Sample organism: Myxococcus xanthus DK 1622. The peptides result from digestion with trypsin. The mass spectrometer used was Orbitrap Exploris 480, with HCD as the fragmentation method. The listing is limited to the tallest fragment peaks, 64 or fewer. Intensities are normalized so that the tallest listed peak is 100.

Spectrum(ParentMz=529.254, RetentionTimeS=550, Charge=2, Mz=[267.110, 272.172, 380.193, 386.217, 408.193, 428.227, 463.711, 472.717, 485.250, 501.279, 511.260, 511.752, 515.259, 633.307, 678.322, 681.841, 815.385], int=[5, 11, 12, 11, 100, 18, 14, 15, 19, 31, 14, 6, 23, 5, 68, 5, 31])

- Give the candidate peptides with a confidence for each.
  IEHYENPR
Reliability: very likely, 90%

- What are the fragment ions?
  272.17 (y2), 386.22 (y3), 515.26 (y4), 678.32 (y5), 815.39 (y6), 408.19 (y6^2), 472.72 (y7^2), 380.19 (b3), 463.71 (y7-H2O^2), 267.11 (int. EH)

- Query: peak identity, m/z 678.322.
  The signal at m/z 678.322 is annotated y5: the last 5 residues (YENPR), charge 1+.

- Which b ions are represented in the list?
  b3.